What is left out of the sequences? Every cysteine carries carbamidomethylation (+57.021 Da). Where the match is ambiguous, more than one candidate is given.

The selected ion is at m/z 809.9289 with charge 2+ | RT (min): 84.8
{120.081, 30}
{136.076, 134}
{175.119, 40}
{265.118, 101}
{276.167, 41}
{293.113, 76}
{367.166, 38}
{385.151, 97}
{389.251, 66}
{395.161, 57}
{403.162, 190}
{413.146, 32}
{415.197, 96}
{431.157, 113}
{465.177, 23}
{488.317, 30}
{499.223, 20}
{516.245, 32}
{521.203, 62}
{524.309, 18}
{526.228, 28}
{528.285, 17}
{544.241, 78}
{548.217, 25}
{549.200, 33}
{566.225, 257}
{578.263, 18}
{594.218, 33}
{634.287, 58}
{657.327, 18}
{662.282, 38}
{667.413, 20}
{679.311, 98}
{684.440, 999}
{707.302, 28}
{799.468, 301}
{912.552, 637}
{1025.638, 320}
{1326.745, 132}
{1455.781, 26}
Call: YEN(-17.03)GFILDPVVITR
Confidence: likely, 70%
Observed mass: 1617.843 Da
What each peak is: imm(F) (120.081); imm(Y) (136.076); y1 (175.119); a2 (265.118); y2 (276.167); b2 (293.113); y3 (389.251); internal N(-17.03)GFI (415.197); internal EN(-17.03)GF (431.157); y4 (488.317); a5 (566.225); b5 (594.218); y6-NH3 (667.413); a6 (679.311); y6 (684.440); b6 (707.302); y7 (799.468); y8 (912.552); y9 (1025.638); y12 (1326.745); y13 (1455.781)

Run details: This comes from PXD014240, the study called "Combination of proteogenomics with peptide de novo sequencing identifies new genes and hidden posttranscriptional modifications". The sample comes from Sordaria macrospora. Sample conditions: strain: R19027 (wild type); genotype: wild type; genome: PRJNA391581; material: mycelium; time: 7 days; medium: BMM liquid medium; method: trypsin digestion, pH 8. Proteins were digested with trypsin.